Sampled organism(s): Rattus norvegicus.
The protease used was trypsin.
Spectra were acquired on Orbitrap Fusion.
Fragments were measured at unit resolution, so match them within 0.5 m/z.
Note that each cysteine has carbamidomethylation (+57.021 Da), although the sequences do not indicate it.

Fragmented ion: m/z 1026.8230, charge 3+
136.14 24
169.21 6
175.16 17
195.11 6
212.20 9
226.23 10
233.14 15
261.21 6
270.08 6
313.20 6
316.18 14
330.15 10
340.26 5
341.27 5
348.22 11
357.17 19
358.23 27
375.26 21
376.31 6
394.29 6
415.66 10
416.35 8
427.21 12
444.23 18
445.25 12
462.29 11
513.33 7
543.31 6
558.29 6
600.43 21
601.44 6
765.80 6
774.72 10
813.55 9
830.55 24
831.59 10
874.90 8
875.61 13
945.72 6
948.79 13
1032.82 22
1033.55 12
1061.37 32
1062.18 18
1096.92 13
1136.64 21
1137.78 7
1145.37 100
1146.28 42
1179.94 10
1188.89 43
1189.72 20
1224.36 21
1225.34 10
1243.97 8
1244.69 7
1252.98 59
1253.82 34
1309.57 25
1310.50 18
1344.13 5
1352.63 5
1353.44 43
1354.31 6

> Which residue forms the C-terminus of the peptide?
Arginine, written R.

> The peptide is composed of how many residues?
It has 31 residues.

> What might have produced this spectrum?
NPYSLGASPAGPAFGGSPASSMEDASEVIRR (99%)

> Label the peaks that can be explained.
136.14 immonium Y | 175.16 y1 | 195.11 b2-NH3 | 212.20 b2 | 313.20 y2-H2O | 357.17 b3-H2O | 358.23 b3-NH3 | 375.26 b3 | 376.31 b3 iso1 | 444.23 y3 or b4-H2O | 462.29 b4 | 543.31 y4 | 558.29 b5-NH3 | 774.72 y14^2 | 813.55 y7-NH3 | 830.55 y7 | 831.59 y7 iso1 | 874.90 y17^2 | 945.72 y8 | 948.79 y18^2 | 1032.82 y20^2 | 1061.37 y21^2 | 1096.92 y22^2 | 1145.37 y23^2 | 1188.89 y24^2 | 1224.36 y25^2 | 1252.98 y26^2 | 1352.63 y28^2

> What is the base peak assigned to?
Assignment for m/z 1145.37: y23^2, i.e. the last 23 residues (PAGPAFGGSPASSMEDASEVIRR), charge 2+.

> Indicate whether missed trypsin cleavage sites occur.
Uncut after R30; total 1.